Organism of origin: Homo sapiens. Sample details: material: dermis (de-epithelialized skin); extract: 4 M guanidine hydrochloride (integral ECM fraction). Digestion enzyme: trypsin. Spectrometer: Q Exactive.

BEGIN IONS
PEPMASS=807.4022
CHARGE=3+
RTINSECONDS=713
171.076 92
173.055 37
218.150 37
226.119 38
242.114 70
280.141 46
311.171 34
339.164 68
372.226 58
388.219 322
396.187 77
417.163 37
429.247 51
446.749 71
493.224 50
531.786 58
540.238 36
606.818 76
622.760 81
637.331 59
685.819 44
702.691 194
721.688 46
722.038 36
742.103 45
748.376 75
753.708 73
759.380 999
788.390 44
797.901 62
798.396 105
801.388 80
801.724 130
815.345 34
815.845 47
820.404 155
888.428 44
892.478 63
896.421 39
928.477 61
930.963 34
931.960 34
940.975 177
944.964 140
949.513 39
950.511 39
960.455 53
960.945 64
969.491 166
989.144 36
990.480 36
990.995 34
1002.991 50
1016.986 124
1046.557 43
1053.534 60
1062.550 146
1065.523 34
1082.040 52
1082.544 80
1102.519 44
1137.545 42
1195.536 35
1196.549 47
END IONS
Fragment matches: [(218.15, "y2"), (226.12, "int(GPA)"), (242.11, "int(AGP[Oxidation])"), (339.16, "int(P[Oxidation]GPA)"), (388.22, "y4"), (396.19, "int(P[Oxidation]GPAG)"), (540.24, "b7"), (606.82, "y13^2"), (748.38, "y16^2"), (759.38, "y25^3"), (788.39, "y26^3"), (798.40, "y9-NH3"), (801.39, "precursor-H2O^3"), (801.72, "precursor-NH3^3"), (820.40, "y18^2"), (896.42, "b20^2"), (928.48, "y10"), (931.96, "y20-H2O^2"), (940.98, "y20^2"), (960.46, "b22^2"), (969.49, "y21^2"), (1016.99, "b23^2"), (1053.53, "y23^2"), (1082.04, "y24^2"), (1082.54, "y24^2 isotope"), (1137.55, "b26^2")]
Peptide candidates: {"GSP[Oxidation]GPAGP[Oxidation]KGSPGEAGRP[Oxidation]GEAGLP[Oxidation]GAK": "35%"}